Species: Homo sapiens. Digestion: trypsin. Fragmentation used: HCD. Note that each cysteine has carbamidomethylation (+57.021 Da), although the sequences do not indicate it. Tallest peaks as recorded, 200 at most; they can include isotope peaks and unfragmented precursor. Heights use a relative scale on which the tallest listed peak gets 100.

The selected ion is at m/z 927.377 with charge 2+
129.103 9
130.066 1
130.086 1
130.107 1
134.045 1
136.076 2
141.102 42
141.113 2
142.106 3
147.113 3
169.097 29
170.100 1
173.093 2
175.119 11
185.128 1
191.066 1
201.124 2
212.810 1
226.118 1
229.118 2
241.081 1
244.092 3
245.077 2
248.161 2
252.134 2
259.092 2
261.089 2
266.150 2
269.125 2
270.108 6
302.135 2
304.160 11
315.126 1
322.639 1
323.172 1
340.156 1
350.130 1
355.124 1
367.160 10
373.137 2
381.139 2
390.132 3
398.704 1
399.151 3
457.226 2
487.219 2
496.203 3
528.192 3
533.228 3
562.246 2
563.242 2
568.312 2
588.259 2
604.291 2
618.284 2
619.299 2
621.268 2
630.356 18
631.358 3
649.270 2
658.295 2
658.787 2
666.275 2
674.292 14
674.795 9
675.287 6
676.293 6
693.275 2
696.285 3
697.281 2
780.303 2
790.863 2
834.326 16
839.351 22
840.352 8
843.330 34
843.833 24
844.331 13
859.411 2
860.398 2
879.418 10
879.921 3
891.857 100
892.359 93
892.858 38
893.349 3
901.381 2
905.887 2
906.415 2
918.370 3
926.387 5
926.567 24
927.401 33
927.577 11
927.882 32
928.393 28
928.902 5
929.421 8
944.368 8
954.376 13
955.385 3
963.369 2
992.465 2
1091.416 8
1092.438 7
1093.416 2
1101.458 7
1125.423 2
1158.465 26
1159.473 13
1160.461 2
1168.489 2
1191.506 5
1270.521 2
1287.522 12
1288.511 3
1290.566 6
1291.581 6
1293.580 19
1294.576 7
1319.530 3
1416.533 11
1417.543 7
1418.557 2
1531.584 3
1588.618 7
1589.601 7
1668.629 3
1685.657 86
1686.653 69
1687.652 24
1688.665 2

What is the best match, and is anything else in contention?
* APPGDEEGFDYNEEER 99%

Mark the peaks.
136.076 Y immonium; 141.102 a2; 142.106 a2 isotope; 169.097 b2; 170.100 b2 isotope; 175.119 y1; 241.081 int EE-H2O; 244.092 int NE; 245.077 int DE; 252.134 int PPG; 259.092 int EE; 266.150 b3; 270.108 int PGD; 304.160 y2; 323.172 b4; 355.124 int NEE-H2O; 367.160 int PPGD; 373.137 int NEE; 399.151 int PGDE; 496.203 int PPGDE; 528.192 int PGDEE; 562.246 y4; 676.293 y5; 696.285 b7; 834.326 y14-H2O++; 839.351 y6; 840.352 y6 isotope; 843.330 y14++; 843.833 y14++ isotope; 844.331 y14++ 2nd isotope; 891.857 y15++; 892.359 y15++ isotope; 892.858 y15++ 2nd isotope; 918.370 parent-H2O++; 954.376 y7; 955.385 y7 isotope; 1101.458 y8; 1158.465 y9; 1159.473 y9 isotope; 1160.461 b11-H2O; 1287.522 y10; 1416.533 y11; 1417.543 y11 isotope; 1418.557 y11 2nd isotope; 1531.584 y12; 1588.618 y13; 1668.629 y14-NH3; 1685.657 y14; 1686.653 y14 isotope; 1687.652 y14 2nd isotope; 1688.665 y14 3rd isotope

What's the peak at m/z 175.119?
That peak, m/z 175.119, is y1: the last residue (R), charge 1+.

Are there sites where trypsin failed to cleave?
Count: 0.

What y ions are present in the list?
y1, y2, y4, y5, y6, y7, y8, y9, y10, y11, y12, y13, y14 and y15.

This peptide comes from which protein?
E3 ubiquitin-protein ligase Hakai (CBLL1, Q75N03), residues 55 to 70.